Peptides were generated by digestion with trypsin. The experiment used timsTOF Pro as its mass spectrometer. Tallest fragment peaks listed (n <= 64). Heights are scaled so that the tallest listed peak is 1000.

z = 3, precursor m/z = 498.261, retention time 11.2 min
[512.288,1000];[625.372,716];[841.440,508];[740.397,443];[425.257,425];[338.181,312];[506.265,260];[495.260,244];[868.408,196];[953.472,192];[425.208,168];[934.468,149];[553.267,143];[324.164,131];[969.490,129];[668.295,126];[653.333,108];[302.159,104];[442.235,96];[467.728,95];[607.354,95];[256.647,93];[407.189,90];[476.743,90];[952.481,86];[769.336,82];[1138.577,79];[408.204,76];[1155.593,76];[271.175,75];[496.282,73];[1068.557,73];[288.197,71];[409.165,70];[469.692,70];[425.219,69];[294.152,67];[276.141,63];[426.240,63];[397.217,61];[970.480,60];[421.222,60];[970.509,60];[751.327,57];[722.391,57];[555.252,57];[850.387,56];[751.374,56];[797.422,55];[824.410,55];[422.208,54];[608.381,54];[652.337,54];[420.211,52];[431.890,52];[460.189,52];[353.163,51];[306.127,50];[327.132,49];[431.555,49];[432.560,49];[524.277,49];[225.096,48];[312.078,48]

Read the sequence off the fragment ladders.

The precursor's neutral mass is 1491.761 Da, given m/z 498.261 and charge 3+.

y ions, from the C-terminus, starting at water plus a proton (19.018):
y2 288.197: +269.179 = a gap, perhaps L/I + R
y3 425.257: +137.060 = H
y4 512.288: +87.031 = S
y5 625.372: +113.084 = L/I
y6 740.397: +115.025 = D
y7 841.440: +101.043 = T
y8 969.490: +128.050 = Q
y9 1068.557: +99.067 = V
y10 1155.593: +87.036 = S
The whole peptide (MH+) lies 337.18 above the last y ion, matching a stretch that the mass alone does not identify

We read the b series from the N-terminus, starting from a proton (1.007):
b 338.181: +337.174 = a stretch that the mass alone does not identify
b 425.219: +87.038 = S
b 524.277: +99.058 = V
b 652.337: +128.060 = Q
b 868.408: +216.071 = a gap, perhaps D + T, or E + S

What the steps support is [gap 337.174]SVQTDLSH[gap 269.179]; they leave the rest open. L = Leu or Ile.

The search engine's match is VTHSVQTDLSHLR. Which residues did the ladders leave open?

VTH accounts for the 337.174 gap (calc. 337.175).
LR accounts for the 269.179 gap (calc. 269.185).
Whole peptide: calculated 1491.779 Da, measured 1491.761.

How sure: 99%
Annotation:
internal-HS	225.096
y4^2	256.647
y2-17	271.175
y2	288.197
internal-HSV	324.164
b3	338.181
a4	397.217
y7^2	421.222
internal-THSV	425.208
b4	425.219
y3	425.257
y11^3	431.555
y11^3 13C	431.890
y8-17^2	476.743
y4-17	495.260
a5	496.282
b5-18	506.265
y4	512.288
b5	524.277
y5-18	607.354
y5	625.372
b6	652.337
y6-18	722.391
y6	740.397
y7-17	824.410
y7	841.440
b8-18	850.387
b8	868.408
y8-17	952.481
y8	969.490
y9	1068.557
y10-17	1138.577
y10	1155.593